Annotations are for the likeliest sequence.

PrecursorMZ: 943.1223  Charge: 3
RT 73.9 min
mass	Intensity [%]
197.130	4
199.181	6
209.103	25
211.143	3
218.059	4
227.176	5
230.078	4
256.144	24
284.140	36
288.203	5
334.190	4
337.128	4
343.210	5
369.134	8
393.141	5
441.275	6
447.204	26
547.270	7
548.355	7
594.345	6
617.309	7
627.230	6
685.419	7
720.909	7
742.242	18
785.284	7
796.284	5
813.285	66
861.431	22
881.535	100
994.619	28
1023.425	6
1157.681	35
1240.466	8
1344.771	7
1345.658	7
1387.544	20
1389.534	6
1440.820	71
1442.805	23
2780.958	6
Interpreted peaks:
y2 +IR 288.203
y4 +FL 548.355
y5 +H 685.419
y5^2 343.210
y7 +PV 881.535
y7^2 441.275
y8 +L 994.619
y9 +Y 1157.681
y11 +PW 1440.820
y11^2 720.909
b2 +AH 209.103
b3 +C[Carbamidomethyl] 369.134
b5 +EE 627.230
b6 +D 742.242
b7 +A 813.285
b9 +PL 1023.425
b11 +C[Carbamidomethyl]G 1240.466
b12 +F 1387.544
a7 785.284
int(PV) 197.130
int(LI-CO) 199.181
int(PL) 211.143
int(C[Carbamidomethyl]G) 218.059
int(LI) 227.176
int(PW-CO) 256.144
int(PW) 284.140
int(PVH) 334.190
int(PWY) 447.204
int(PVHFL) 594.345
Likeliest peptide: AHC[Carbamidomethyl]EEDAPLC[Carbamidomethyl]GFPWYLPVHFLIR
Chance of being right: 0.99
Formula: C132H187N33O33S2; Calculated mass: 2826.3410 Da; Precursor error: +1.4 ppm; Bonds covered: 14 of 22; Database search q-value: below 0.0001; Protein match: Endoplasmic reticulum metallopeptidase 1 (Ermp1, Q3UVK0); Order taken from the database: A1-H2, P8-L9, C10-G11, P13-W14, P17-V18, F20-L21, I22-R23

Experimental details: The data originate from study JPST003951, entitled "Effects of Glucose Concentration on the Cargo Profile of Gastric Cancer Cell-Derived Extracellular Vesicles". The origin of the sample is Mus musculus. Experimental condition: strain: GAN-KP gastric cancer cells; material: extracellular vesicles from conditioned medium. Proteins were cut into peptides with trypsin. For these measurements the instrument was Q Exactive.